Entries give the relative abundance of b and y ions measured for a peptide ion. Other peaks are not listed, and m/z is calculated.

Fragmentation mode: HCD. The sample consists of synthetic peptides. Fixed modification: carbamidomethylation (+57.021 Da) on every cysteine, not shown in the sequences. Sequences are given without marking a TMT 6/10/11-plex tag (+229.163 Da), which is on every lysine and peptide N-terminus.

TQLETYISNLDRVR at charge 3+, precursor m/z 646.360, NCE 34
175.119  32 y1
215.648  100 y3^2
273.161  2 y4^2
274.187  7 y2
329.703  4 y5^2
331.218  7 b1
386.725  4 y6^2
430.241  3 y7^2
459.276  15 b2
486.783  6 y8^2
545.315  3 y4
568.315  4 y9^2
572.361  16 b3
618.838  27 y10^2
658.399  2 y5
683.360  2 y11^2
701.403  28 b4
739.902  5 y12^2
772.442  2 y6
802.451  34 b5
803.931  8 y13^2
832.446  20 b12^2
859.474  9 y7
881.980  14 b13^2
965.514  20 b6
1078.598  4 b7
1507.784  4 b11

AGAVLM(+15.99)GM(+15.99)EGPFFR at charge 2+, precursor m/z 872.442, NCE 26
175.119  30 y1
301.207  50 b1
358.229  20 b2
429.266  40 b3
528.334  60 b4
623.330  100 y5
641.418  40 b5
788.454  20 b6
956.429  20 y8
1121.553  30 b9
1216.549  20 y10
1443.676  10 y13

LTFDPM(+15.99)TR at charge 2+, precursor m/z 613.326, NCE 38
175.119  17 y1
276.167  6 y2
343.254  17 b1
444.302  12 b2
520.255  31 y4
591.370  8 b3
706.397  100 b4
803.450  1 b5

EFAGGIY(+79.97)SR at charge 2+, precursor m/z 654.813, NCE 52
175.119  96 y1
262.151  19 y2
359.213  100 b1
402.176  2 y7^2
505.181  6 y3
506.281  49 b2
577.318  25 b3
634.340  41 b4
675.286  7 y5
691.361  57 b5
732.308  7 y6
803.345  7 y7
804.445  3 b6

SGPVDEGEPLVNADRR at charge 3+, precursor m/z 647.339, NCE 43
166.114  100 y2^2
175.119  85 y1
223.627  2 y3^2
259.146  3 y4^2
316.167  4 y5^2
317.202  24 b1
331.220  39 y2
365.701  7 y6^2
374.224  66 b2
422.243  3 y7^2
446.247  1 y3
470.770  40 y8^2
471.276  26 b3
517.284  2 y4
535.291  2 y9^2
563.802  7 y10^2
570.345  33 b4
628.323  9 y11^2
631.327  4 y5
685.372  68 b5
730.395  2 y6
814.414  13 b6
871.436  19 b7
883.450  1 b15^2
940.532  3 y8
1000.478  20 b8

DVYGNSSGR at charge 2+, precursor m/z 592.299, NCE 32
175.119  42 y1
319.172  8 y3
345.197  66 b1
444.266  39 b2
577.269  38 y6
607.329  40 b3
664.350  25 b4
740.332  57 y7
778.393  51 b5
839.401  100 y8
865.425  36 b6
952.457  26 b7
1009.479  37 b8

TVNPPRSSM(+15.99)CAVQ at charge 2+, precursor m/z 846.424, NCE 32
147.076  31 y1
246.145  17 y2
331.218  54 b1
430.286  45 b2
447.772  6 b6^2
534.804  4 b8^2
544.329  96 b3
608.321  5 b9^2
641.382  5 b4
688.337  5 b10^2
723.855  51 b11^2
773.389  100 b12^2
1148.519  36 y10
1262.562  14 y11
1361.630  8 y12

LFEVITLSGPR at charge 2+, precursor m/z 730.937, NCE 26
175.119  4 y1
272.172  4 y2
329.193  10 y3
343.254  100 b1
416.225  8 y4
490.323  29 b2
619.365  47 b3
630.357  12 y6
718.434  32 b4
743.441  24 y7
831.518  24 b5
842.509  39 y8
932.565  16 b6
971.552  29 y9
1045.650  11 b7
1118.620  89 y10
1132.682  24 b8
1189.703  10 b9
1286.756  7 b10

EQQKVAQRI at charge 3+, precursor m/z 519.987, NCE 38
132.102  10 y1
288.203  5 y2
359.213  27 b1
416.262  5 y3
472.316  8 y6^2
486.798  99 b4^2
487.299  60 y4
536.332  100 b5^2
571.850  74 b6^2
586.367  11 y5
600.375  29 y8^2
615.330  8 b3
635.880  53 b7^2

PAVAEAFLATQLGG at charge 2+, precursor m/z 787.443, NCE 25
246.145  18 y3
475.251  14 y5
497.328  10 b3
568.366  14 b4
697.408  18 b5
768.445  43 b6
915.514  100 b7
1028.598  69 b8
1099.635  69 b9
1200.683  18 b10

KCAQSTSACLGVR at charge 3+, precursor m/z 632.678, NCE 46
175.119  100 y1
274.187  7 y2
294.218  16 b1^2
331.209  24 y3
374.233  40 b2^2
409.752  31 b3^2
444.293  25 y4
473.781  62 b4^2
517.297  52 b5^2
567.821  58 b6^2
587.428  19 b1
604.324  23 y5
611.337  94 b7^2
646.855  45 b8^2
675.361  27 y6
726.871  11 b9^2
747.459  8 b2
762.393  40 y7
818.496  8 b3
861.458  4 b12^2
863.440  25 y8
946.554  10 b4
950.472  41 y9
1033.586  4 b5
1078.531  15 y10
1134.634  4 b6
1149.568  19 y11
1221.666  6 b7
1309.599  29 y12